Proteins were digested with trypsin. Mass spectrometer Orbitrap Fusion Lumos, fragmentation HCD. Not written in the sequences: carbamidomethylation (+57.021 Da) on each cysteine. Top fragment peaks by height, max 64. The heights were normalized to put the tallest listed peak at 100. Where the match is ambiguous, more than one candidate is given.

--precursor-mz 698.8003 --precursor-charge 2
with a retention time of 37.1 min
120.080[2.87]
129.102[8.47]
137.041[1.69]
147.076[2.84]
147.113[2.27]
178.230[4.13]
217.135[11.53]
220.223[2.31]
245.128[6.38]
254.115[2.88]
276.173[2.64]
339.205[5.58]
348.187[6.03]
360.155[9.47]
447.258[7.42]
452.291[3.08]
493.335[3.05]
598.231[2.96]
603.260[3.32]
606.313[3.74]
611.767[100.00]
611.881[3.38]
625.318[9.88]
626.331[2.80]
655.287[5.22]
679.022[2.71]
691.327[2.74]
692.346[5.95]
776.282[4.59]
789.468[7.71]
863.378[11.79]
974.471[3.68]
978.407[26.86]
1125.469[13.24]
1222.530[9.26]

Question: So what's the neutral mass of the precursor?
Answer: 1395.586 Da, from (m/z − 1.00728) × 2.

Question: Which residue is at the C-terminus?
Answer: Lysine (K).

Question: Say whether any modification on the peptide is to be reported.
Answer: Modifications to report: none.

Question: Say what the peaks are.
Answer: F immonium = 120.080, y1-H2O = 129.102, a2 = 147.076, y1 = 147.113, int PF-CO = 217.135, int PF = 245.128, b3-H2O = 254.115, y3 = 348.187, int PFD = 360.155, y4 = 447.258, y11-NH3²⁺ = 603.260, y11²⁺ = 611.767, y12²⁺ = 655.287, y6 = 691.327, y8 = 863.378, y9 = 978.407, y10 = 1125.469, y11 = 1222.530

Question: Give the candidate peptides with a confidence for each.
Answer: SSPFDGDEDVSNK [high, 99%]

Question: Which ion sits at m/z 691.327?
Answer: m/z 691.327 is y6: the last 6 residues (EDVSNK), charge 1+.